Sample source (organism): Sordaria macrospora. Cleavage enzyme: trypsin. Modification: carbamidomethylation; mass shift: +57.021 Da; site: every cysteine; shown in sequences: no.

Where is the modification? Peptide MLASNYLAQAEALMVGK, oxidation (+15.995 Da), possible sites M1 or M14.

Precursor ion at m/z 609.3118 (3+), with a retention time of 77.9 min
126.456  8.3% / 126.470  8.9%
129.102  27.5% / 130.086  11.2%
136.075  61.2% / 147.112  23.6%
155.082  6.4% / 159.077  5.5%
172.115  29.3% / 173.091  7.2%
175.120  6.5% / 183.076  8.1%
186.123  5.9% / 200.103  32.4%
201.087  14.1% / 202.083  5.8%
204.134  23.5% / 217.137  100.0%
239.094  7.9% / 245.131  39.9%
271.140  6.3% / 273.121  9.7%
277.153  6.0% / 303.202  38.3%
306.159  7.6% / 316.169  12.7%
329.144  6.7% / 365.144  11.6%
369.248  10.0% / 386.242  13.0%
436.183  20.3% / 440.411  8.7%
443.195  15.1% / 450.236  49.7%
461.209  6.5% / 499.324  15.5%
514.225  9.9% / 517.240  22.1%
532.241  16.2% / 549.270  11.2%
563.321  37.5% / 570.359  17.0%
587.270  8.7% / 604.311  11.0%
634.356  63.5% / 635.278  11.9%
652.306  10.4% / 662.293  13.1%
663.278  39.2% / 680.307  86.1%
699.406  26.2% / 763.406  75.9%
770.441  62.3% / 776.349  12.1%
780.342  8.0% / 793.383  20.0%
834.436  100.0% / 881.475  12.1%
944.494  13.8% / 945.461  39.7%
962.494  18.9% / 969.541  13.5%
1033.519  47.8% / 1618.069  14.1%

Result: site M14, MLASNYLAQAEALM[+15.9949]VGK. M14 accounts for b6 at 680.307, y7 at 763.406 and y8 at 834.436, which M1 cannot do.

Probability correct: 0.99
Explained peaks: a2 = 217.137 | y8 = 834.436 | b6 = 680.307 | y7 = 763.406 | y6 = 634.356 | y8-CH4SO = 770.441 | Imm-Y = 136.075 | y4 = 450.236 | y10 = 1033.519 | b2 = 245.131 | y9-NH3 = 945.461 | b6-NH3 = 663.278 | y3 = 303.202 | y5 = 563.321 | internal AQ = 200.103 | y1-H2O = 129.102 | y7-CH4SO = 699.406 | y1 = 147.112 | y2 = 204.134 | b5 = 517.240 | internal ASNY = 436.183 | b7 = 793.383 | y9 = 962.494 | y6-CH4SO = 570.359 | y5-CH4SO = 499.324 | internal AE = 201.087 | y9-H2O = 944.494 | b6-H2O = 662.293 | y4-CH4SO = 386.242 | b3 = 316.169 | internal SNY = 365.144 | y1-NH3 = 130.086 | a6 = 652.306 | internal ASN = 273.121 | internal AE-H2O = 183.076 | internal AE-CO = 173.091 | internal QAE = 329.144 | internal AQA = 271.140 | internal YL = 277.153 | y2-H2O = 186.123 | internal SN = 202.083 | internal AS = 159.077